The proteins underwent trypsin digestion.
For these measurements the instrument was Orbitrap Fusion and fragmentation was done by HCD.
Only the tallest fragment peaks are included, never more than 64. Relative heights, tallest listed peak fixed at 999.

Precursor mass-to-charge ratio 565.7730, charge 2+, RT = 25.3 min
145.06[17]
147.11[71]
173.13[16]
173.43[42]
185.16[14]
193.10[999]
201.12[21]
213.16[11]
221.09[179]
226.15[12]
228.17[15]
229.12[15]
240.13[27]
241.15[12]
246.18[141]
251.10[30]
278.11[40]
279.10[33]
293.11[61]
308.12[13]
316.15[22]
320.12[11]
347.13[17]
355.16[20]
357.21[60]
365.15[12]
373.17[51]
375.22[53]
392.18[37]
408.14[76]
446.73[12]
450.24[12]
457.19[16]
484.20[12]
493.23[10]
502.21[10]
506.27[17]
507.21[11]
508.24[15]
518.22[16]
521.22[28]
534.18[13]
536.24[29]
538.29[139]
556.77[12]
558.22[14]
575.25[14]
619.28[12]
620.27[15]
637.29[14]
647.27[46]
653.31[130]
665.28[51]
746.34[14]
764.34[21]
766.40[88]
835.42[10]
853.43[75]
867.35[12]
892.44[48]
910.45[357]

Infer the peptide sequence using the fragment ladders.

The 2+ precursor at m/z 565.7730 corresponds to a neutral mass of 1129.531 Da.

y ladder from the C-terminus, baseline water + proton = 19.018:
y1 147.11: +128.09 = K
y2 246.18: +99.07 = V
y3 375.22: +129.04 = E
y4 538.29: +163.07 = Y
y5 653.31: +115.02 = D
y6 766.40: +113.09 = L/I
y7 853.43: +87.03 = S
y8 910.45: +57.02 = G
What is left from the last y ion to MH+: 220.09 = a gap, perhaps G + Y

b series, N-terminal residue first, counted from a proton (1.007):
b2 221.09: +220.08 = a gap, perhaps G + Y
b3 278.11: +57.02 = G
b4 365.15: +87.04 = S

These steps get as far as [gap 220.08]GSLDYEVK, leaving the gaps open. Read L as L or I.

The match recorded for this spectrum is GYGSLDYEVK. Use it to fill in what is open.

GY weighs 220.085, for the gap of 220.08.
Total: 1129.529 Da calculated, 1129.531 Da from the precursor.

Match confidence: 0.99
Identified fragments:
y1 147.11
y2 246.18
y3 375.22
y4 538.29
y5 653.31
y6 766.40
y7 853.43
y8 910.45
b2 221.09
b3 278.11
b4 365.15
y2-18 228.17
y3-18 357.21
y7-18 835.42
y8-18 892.44
y8-18^2 446.73
b4-18 347.13
b6-18 575.25
b8-18 867.35
a2 193.10
precursor-18^2 556.77
internal GS 145.06
internal SL-28 173.13
internal SL 201.12
internal LD 229.12
internal DY-28 251.10
internal DY 279.10
internal YE 293.11
internal YGS 308.12
internal SLD 316.15
internal GSLD 373.17
internal LDY 392.18
internal DYE 408.14
internal DYEV 507.21